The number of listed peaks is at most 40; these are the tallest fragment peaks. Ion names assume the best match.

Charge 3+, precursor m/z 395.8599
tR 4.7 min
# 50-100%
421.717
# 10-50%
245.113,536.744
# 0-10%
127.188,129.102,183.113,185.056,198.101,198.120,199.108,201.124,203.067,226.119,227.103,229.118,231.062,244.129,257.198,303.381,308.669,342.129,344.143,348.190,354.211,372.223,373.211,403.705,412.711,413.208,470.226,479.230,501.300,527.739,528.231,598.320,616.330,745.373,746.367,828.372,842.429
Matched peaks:
y(2)	245.113
y(3)	373.211
y(4)	501.300
y(5)	616.330
y(5)++	308.669
y(6)	745.373
y(7)	842.429
y(7)++	421.717
y(8)++	479.230
y(9)++	536.744
b(2)	229.118
b(3)	344.143
y(2)-H2O	227.103
y(5)-H2O	598.320
y(7)-H2O++	412.711
y(7)-NH3++	413.208
y(8)-H2O++	470.226
y(9)-H2O++	527.739
y(9)-NH3++	528.231
a(2)	201.124
internal DD-CO	203.067
internal DD	231.062
internal DK	244.129
internal KK	257.198
internal DPE	342.129
internal DKK	372.223
Proposed peptide: IDDPEDKKPE 0.99
Modified residues: none; Molecular formula: C50H80N12O21; Cleavages seen: 8 of 9; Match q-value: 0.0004; Protein: Calreticulin (CALR, A0A2B4SGP5); Termini: one end was not made by the enzyme

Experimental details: The proteins were cleaved with trypsin. Fragmentation mode: HCD.